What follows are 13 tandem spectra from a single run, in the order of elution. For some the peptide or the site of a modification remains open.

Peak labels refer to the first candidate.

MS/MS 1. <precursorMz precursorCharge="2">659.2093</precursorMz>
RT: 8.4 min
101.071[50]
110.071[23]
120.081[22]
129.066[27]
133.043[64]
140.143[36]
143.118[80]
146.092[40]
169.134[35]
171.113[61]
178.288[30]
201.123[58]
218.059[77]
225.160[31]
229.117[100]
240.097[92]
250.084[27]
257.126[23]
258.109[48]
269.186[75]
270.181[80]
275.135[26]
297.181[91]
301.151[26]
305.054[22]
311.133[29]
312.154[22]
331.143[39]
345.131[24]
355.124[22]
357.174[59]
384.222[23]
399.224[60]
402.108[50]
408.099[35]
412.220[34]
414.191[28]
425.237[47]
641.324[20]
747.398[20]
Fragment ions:
y2 +C[+57.0215]A 250.08
b3 +SC[+57.0215]C[+57.0215] 408.10
Imm-C(cam) 133.04
Interpretation: SC[+57.0215]C[+57.0215]SC[+57.0215]C[+57.0215]PVGC[+57.0215]A - 0.40

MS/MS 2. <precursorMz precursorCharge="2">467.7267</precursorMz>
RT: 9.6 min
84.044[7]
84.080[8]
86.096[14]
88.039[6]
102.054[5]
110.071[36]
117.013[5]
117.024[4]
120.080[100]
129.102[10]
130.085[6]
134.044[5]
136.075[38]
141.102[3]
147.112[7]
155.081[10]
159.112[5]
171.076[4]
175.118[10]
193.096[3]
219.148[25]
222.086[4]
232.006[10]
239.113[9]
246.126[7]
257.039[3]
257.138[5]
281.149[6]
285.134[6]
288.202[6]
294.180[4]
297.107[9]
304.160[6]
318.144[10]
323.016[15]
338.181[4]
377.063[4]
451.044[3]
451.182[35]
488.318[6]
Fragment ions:
y1 +R 175.12
y2 +L 288.20
y4 +SI 488.32
a1 102.05
Imm-E-18 84.04
Imm-L/I 86.10
Imm-D 88.04
Interpretation: ESDDSILR - 0.50

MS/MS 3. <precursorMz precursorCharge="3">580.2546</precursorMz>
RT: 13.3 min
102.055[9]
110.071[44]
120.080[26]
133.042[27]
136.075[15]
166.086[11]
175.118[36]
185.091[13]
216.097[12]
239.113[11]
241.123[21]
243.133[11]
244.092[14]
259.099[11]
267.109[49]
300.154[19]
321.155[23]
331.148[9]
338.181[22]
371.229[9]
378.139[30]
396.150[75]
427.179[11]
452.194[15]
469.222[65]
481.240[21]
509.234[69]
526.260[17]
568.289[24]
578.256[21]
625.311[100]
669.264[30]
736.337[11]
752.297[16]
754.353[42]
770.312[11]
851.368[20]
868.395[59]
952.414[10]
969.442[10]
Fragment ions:
y1 +R 175.12
y2 +Y 338.18
y3 +M 469.22
y4 +V 568.29
y5 +G 625.31
y6 +E 754.35
y7 +N 868.40
y8 +T 969.44
b2 +HE 267.11
b3 +E 396.15
b4 +I 509.23
b5 +C[+57.0215] 669.26
b6 +T 770.31
y2-17 321.16
y3-17 452.19
y6-18 736.34
y7-17 851.37
y8-17 952.41
b3-18 378.14
b6-18 752.30
b7-18^2 427.18
a2 239.11
a4 481.24
int. TN 216.10
int. EI 243.13
int. NE 244.09
Imm-E 102.06
Imm-H 110.07
Imm-C(cam) 133.04
Imm-Y 136.08
Interpretation: HEEIC[+57.0215]TTNEGVMYR - 0.99
Modifications: carbamidomethylation on C5
Bond coverage: 12 of 13
Order taken from the database: H1-E2

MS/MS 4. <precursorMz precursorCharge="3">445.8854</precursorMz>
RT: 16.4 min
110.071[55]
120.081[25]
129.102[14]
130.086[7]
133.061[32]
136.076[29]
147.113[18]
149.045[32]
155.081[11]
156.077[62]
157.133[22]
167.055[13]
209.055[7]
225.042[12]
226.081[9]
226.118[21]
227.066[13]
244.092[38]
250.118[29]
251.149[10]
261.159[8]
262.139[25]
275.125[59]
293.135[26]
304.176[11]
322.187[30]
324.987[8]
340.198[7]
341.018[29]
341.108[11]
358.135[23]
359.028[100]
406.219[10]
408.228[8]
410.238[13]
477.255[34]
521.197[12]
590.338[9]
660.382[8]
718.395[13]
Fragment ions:
y1 +H 156.08
y2 +H 293.14
y3 +I 406.22
y4 +A 477.26
y5 +I 590.34
y7 +GA 718.40
y8^2 +P 408.23
b2 +DQ 244.09
b3 +N 358.14
b4 +Y 521.20
y2-18 275.13
b2-18 226.08
b2-17 227.07
b3-17 341.11
int. PGA 226.12
int. AIH 322.19
int. PGAIA 410.24
Imm-H 110.07
Imm-Y 136.08
Interpretation: DQNYPGAIAIHH - 0.99
Modifications: none
Bond coverage: 9 of 11
Order taken from the database: D1-Q2, G6-A7

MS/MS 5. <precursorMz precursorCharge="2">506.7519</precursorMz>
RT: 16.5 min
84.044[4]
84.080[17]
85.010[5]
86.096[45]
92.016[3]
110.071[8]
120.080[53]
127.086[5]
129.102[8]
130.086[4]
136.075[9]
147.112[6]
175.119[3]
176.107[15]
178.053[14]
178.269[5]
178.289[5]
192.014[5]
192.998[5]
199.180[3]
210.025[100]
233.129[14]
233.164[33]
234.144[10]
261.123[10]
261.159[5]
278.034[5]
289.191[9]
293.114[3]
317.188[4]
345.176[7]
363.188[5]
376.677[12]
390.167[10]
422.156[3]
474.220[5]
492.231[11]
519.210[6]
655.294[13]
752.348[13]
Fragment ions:
y1 +K 147.11
y2 +S 234.14
y3 +E 363.19
y4 +E 492.23
y5 +Y 655.29
y6 +P 752.35
y6^2 376.68
b2 +LF 261.16
y1-18 129.10
y1-17 130.09
y3-18 345.18
y4-18 474.22
a2 233.16
int. PY-28 233.13
int. PY 261.12
int. YE 293.11
int. PYE 390.17
int. YEE 422.16
int. PYEE 519.21
Imm-E-18 84.04
Imm-K-17 84.08
Imm-L/I 86.10
Imm-F 120.08
Imm-Y 136.08
Interpretation: LFPYEESK - 0.99
Modifications: none
Bond coverage: 6 of 7
Order taken from the database: L1-F2

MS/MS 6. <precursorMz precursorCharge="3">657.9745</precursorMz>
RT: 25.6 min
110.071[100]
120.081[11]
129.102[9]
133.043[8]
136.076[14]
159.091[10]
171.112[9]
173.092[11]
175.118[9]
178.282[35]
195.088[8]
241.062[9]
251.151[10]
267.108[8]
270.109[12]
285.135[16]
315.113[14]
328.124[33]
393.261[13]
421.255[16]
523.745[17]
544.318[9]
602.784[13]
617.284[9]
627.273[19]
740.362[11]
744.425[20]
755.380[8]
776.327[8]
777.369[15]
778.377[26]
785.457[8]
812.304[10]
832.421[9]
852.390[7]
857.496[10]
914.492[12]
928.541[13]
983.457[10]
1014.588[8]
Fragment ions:
y3 +HGD 328.12
y6 +IGE 627.27
y7 +I 740.36
y9 +GW 983.46
b2 +LG 171.11
b10^2 523.75
Imm-H 110.07
Imm-C(cam) 133.04
Imm-W 159.09
Interpretation: LGVHPTSC[+57.0215]HGWIIGEHGD - 0.90
Modifications: carbamidomethylation on C8
Bond coverage: 6 of 17
Order taken from the database: L1-G2, V3-H9, I13-E15, H16-D18

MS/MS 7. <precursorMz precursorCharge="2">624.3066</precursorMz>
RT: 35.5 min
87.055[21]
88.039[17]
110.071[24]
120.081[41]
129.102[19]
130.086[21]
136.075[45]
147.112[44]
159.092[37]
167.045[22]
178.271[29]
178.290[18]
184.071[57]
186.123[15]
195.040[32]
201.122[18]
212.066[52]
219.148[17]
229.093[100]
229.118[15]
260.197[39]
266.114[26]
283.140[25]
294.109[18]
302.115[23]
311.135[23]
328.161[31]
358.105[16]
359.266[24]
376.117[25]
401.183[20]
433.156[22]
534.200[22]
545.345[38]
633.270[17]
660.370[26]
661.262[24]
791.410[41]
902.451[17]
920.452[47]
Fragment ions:
y1 +K 147.11
y2 +L 260.20
y3 +V 359.27
y4 +W 545.35
y5 +D 660.37
y6 +M 791.41
y7 +E 920.45
b2 +NN 229.09
b3 +V 328.16
y1-18 129.10
y1-17 130.09
y7-18 902.45
b2-17 212.07
b3-17 311.14
a1 87.06
int. VE-28 201.12
int. VE 229.12
int. DW 302.12
int. EMD-18 358.11
int. EMD 376.12
int. DWV 401.18
int. MDW 433.16
Imm-D 88.04
Imm-W 159.09
Interpretation: NNVEMDWVLK - 0.99
Modifications: none
Bond coverage: 8 of 9
Order taken from the database: none

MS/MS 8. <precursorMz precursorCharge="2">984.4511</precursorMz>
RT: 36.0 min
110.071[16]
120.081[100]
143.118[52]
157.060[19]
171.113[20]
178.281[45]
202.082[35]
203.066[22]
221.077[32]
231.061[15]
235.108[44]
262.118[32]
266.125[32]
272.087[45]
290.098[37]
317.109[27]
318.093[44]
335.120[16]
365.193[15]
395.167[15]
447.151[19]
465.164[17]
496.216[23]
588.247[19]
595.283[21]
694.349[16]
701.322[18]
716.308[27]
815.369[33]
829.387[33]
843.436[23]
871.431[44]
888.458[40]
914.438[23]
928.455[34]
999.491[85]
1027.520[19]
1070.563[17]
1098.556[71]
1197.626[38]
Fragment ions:
y2 +SD 221.08
y3 +N 335.12
b2 +GI 171.11
b8 871.43
b9 +Q 999.49
b10 +V 1098.56
b11 +V 1197.63
y2-18 203.07
y3-18 317.11
y3-17 318.09
y4-17 465.16
a2 143.12
a8 843.44
a10 1070.56
int. NS 202.08
int. FN 262.12
int. HQ 266.13
int. SSD-18 272.09
int. SSD 290.10
int. HQV 365.19
int. EHQ 395.17
int. TEHQ 496.22
Imm-H 110.07
Imm-F 120.08
Interpretation: GILGYTEHQVVSSDFNSD - 0.90
Modifications: none
Bond coverage: 7 of 17
Order taken from the database: G1-I2, L3-H8, S12-F15, S17-D18

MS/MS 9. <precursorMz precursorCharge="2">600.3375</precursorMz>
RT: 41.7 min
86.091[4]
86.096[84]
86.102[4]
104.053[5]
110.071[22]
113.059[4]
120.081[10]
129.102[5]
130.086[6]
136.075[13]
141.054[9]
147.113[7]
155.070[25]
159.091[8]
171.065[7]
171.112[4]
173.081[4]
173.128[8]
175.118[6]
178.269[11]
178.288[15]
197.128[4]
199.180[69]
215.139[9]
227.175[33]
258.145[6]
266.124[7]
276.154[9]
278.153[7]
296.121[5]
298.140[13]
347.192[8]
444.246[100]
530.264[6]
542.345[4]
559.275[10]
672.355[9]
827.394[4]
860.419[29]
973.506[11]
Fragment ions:
y1 +K 147.11
y2 +E 276.15
y3 +A 347.19
y4 +P 444.25
y5 +D 559.28
y6 +L 672.36
y8 +GM 860.42
y9 +L 973.51
b2 +IL 227.18
y1-18 129.10
y1-17 130.09
y2-18 258.15
a2 199.18
int. LG 171.11
int. PAE 298.14
Imm-L/I 86.10
Imm-M 104.05
Interpretation: ILLGMLDPAEK - 0.99
Modifications: none
Bond coverage: 8 of 10
Order taken from the database: G4-M5

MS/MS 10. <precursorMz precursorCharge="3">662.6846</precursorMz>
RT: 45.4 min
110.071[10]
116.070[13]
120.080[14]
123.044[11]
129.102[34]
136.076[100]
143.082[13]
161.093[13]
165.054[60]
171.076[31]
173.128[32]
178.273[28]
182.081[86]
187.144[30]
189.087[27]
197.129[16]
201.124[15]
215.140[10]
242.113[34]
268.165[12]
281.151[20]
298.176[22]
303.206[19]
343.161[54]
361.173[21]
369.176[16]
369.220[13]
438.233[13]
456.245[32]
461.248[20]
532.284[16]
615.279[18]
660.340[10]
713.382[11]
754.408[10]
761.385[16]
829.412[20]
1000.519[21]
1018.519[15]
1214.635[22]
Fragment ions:
y1 +Y 182.08
y2 +V 281.15
y13^2 713.38
b2 +ST 189.09
b4 +AT 361.17
b2-18 171.08
b3-18 242.11
b4-18 343.16
b5-18 456.25
a2 161.09
int. IS-28 173.13
int. TI-28 187.14
int. TI-18 197.13
int. IS 201.12
int. TI 215.14
int. PGVD 369.18
Imm-Y 136.08
Interpretation: STATISGLKPGVDYTITVY - 0.90
Modifications: none
Bond coverage: 5 of 18
Order taken from the database: S1-T2, A3-T4, I5-S6, G7-T17

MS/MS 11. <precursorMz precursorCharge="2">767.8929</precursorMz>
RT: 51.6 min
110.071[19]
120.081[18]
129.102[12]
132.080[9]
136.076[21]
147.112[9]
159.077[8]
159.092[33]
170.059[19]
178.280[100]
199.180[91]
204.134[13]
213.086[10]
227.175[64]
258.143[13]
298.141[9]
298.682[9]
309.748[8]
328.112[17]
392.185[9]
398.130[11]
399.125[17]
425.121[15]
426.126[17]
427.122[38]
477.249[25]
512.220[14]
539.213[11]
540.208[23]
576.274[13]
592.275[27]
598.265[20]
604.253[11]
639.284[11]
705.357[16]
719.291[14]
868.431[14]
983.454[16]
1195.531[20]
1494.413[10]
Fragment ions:
y1 +K 147.11
y2 +G 204.13
y4 +C[+57.0215]L 477.25
y5 +D 592.28
y6 +L 705.36
y7 +Y 868.43
y8 +D 983.45
y10 +PD 1195.53
y10^2 598.27
b2 +LL 227.18
y1-18 129.10
a2 199.18
int. PD 213.09
int. PDD 328.11
int. DYL 392.19
int. PDDYLD 719.29
Imm-Y 136.08
Interpretation: LLLPDDYLDC[+57.0215]LGK - 0.99
Modifications: carbamidomethylation on C10
Bond coverage: 9 of 12
Order taken from the database: P4-D5, C10-L11

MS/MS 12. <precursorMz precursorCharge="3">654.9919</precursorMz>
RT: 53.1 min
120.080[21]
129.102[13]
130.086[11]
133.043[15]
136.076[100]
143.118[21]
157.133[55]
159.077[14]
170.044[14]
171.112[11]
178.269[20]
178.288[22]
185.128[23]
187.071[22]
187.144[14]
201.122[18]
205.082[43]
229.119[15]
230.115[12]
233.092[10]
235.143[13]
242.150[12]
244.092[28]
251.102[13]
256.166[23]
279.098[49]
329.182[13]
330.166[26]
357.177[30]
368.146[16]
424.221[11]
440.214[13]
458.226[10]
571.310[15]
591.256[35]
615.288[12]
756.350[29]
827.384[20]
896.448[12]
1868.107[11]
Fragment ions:
y2 +DA 205.08
y3 +Y 368.15
b2 +AI 185.13
b3 +A 256.17
b8 756.35
b9 +A 827.38
y2-18 187.07
b5-17 424.22
a2 157.13
int. AGL 242.15
int. DAG 244.09
int. TLD 330.17
int. ADAV 357.18
Imm-Y 136.08
Interpretation: AIAANEADAVTLDAGLVYDA - 0.90
Modifications: none
Bond coverage: 6 of 19
Order taken from the database: A1-I2, A4-D8, V10-V17, D19-A20

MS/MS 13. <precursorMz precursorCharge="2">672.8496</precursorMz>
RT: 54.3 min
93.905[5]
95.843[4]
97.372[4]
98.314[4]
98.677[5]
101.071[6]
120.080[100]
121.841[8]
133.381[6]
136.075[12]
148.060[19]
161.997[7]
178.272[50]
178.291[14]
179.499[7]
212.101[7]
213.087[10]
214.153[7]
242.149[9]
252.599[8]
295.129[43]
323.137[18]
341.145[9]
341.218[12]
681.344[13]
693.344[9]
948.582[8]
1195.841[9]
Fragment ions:
y1 +E 148.06
y2 +F 295.13
b2 +QI 242.15
b3 +V 341.22
b6-17 681.34
a1 101.07
a2 214.15
Imm-F 120.08
Interpretation: QIVWNGPVGVFE - 0.80

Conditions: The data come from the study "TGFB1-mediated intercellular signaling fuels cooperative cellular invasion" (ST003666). Sample origin: Homo sapiens. Experimental condition: material: conditioned medium; strain: leader subpopulation. Proteins were subjected to digestion with trypsin. Instrument: Thermo Orbitrap Fusion Lumos Tribrid, HCD.